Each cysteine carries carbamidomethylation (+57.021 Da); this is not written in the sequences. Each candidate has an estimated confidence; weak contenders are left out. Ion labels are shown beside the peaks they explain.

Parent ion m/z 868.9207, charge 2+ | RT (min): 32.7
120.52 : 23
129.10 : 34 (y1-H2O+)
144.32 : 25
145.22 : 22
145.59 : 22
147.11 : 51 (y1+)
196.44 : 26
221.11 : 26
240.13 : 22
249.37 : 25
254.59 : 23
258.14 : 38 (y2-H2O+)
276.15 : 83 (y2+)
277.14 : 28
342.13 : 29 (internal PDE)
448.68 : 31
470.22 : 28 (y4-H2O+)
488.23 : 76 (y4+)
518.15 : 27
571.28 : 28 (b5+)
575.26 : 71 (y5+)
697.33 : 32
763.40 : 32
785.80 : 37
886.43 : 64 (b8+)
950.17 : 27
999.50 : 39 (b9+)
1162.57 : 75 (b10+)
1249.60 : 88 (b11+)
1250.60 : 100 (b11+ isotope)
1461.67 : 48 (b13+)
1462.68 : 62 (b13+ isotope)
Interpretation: TSRPESEVIYSPDEK 0.99
Calculated monoisotopic mass: 1735.8265 Da | Share of listed intensity explained: 68% | Backbone bonds with an ion: 7 of 14 | Protein match: Transketolase (TKTL2, A0A671USA3) | Protein positions: 481-495 | Taxon: Sparus aurata

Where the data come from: The sample was obtained from Sparus aurata. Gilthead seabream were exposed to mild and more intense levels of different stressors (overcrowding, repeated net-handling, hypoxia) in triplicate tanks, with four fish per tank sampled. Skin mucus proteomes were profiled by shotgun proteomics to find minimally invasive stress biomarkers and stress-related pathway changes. Conditions of this sample: material: skin mucus; treatment: hypoxia. The enzyme used for digestion was trypsin. Acquired on Q Exactive.